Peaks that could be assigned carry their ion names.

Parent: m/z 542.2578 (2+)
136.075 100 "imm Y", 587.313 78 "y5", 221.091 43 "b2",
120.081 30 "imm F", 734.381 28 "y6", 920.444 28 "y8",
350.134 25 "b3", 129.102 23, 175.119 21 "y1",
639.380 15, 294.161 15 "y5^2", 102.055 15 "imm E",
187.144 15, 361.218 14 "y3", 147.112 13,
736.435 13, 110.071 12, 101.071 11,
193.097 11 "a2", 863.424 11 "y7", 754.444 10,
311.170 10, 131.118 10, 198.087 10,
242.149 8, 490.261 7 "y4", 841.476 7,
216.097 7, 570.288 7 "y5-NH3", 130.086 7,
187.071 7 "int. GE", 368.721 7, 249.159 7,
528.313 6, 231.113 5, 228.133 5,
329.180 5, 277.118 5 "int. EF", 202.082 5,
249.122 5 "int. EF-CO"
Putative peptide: YGEFPESVR - 0.99
Molecular formula: C49H70N12O16; Theoretical neutral mass: 1082.5033 Da; Precursor mass error: -2.1 ppm; Matched intensity: 68%; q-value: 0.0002; Source protein: Eukaryotic translation initiation factor 4C (eIF1A, Q9NJB4); Location: 106-114; Taxon: Drosophila melanogaster; Order not shown by the fragments: S7-V8

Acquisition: The sample material stems from Drosophila melanogaster. Cleaved with trypsin. The fragmentation method was HCD, and the measurements were made on Q Exactive.